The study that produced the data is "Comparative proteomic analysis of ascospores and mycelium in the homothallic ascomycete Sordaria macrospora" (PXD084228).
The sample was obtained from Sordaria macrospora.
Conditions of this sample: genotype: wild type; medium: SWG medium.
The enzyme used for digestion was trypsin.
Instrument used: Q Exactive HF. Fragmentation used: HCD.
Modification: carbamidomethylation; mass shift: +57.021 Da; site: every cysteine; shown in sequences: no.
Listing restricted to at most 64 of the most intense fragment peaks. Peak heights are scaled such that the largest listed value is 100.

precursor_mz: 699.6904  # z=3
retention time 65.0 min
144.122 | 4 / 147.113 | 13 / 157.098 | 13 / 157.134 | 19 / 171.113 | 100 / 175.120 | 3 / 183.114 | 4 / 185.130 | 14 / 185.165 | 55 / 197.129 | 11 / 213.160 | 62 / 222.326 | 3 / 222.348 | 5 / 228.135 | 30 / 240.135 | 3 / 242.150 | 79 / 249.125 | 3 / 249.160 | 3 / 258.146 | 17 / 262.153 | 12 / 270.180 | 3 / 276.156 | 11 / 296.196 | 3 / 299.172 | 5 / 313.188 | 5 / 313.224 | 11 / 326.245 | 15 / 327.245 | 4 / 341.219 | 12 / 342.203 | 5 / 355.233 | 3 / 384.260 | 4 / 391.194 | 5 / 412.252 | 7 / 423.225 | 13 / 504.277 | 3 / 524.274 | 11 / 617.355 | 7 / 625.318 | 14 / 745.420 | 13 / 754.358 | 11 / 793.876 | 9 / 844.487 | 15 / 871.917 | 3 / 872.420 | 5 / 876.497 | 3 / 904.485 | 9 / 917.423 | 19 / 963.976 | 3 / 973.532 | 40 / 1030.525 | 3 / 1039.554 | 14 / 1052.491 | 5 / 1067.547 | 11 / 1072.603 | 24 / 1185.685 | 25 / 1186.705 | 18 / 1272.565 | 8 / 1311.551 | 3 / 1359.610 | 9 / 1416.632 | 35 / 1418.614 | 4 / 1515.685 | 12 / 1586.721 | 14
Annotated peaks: no assignments
Rank 1: unknown
Neutral mass: 2096.049 Da